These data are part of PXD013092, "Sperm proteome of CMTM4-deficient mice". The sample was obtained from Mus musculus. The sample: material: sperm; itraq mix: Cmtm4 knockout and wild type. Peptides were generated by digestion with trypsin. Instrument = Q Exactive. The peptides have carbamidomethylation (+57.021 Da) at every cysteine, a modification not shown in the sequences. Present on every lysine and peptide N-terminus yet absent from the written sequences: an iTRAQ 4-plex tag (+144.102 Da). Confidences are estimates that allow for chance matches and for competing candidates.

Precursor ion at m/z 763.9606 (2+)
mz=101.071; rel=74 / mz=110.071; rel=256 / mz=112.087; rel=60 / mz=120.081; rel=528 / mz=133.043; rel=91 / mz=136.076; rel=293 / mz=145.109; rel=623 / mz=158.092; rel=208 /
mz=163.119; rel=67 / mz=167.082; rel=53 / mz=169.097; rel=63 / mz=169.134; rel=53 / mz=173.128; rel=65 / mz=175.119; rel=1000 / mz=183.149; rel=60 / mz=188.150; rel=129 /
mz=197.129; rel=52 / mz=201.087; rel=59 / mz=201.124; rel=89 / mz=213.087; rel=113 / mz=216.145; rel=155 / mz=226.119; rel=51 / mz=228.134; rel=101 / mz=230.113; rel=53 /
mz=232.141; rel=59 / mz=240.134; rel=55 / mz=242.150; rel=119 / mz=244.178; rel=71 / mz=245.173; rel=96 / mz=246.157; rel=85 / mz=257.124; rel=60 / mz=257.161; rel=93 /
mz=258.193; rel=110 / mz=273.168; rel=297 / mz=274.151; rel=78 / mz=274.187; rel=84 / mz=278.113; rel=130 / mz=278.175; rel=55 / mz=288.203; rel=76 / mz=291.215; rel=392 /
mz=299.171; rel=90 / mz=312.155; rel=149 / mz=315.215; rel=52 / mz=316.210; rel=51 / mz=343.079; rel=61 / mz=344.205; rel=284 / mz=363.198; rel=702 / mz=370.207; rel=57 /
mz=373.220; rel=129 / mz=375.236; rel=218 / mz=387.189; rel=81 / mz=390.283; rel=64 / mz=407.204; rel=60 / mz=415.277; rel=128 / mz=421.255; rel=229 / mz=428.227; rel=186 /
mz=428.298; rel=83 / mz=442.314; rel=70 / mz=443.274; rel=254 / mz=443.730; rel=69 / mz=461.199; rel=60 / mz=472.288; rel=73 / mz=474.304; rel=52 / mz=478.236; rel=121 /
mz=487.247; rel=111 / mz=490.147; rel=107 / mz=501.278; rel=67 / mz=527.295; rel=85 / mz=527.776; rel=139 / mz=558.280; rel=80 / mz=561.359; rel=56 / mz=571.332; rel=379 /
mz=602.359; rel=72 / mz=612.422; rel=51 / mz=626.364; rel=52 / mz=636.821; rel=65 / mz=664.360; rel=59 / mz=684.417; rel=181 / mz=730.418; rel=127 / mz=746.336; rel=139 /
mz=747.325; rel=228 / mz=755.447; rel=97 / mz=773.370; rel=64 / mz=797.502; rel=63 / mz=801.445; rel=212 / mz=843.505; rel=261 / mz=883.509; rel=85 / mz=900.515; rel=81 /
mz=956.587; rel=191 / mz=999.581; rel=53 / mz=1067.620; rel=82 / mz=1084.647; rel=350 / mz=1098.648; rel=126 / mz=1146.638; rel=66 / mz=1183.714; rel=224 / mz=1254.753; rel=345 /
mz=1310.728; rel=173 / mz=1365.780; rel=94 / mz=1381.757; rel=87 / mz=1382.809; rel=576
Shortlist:
- QAVQILQQVTVR, 99%
Molecular formula: C64[13C]3H119N20[15N]O19; Theoretical neutral mass: 1525.9062 Da; Precursor mass error: +0.3 ppm; Backbone bonds with an ion: 11 of 11; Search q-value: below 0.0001; Species: Mus musculus; Neutral mass: 1525.907 Da; Order taken from the database: none
Interpreted peaks: 175.12 y1; 274.19 y2; 375.24 y3; 474.30 y4; 602.36 y5; 730.42 y6; 843.51 y7; 956.59 y8; 1084.65 y9; 1183.71 y10; 1254.75 y11; 273.17 b1; 344.21 b2; 443.27 b3; 571.33 b4; 684.42 b5; 797.50 b6; 158.09 y1-NH3; 257.16 y2-NH3; 1067.62 y9-NH3; 245.17 a1; 316.21 a2; 415.28 a3; 755.45 p-NH3^2; 299.17 int AVQ; 370.21 int LQQ; 101.07 Imm-Q; 112.09 Imm-R-NH3; 145.11 tag ion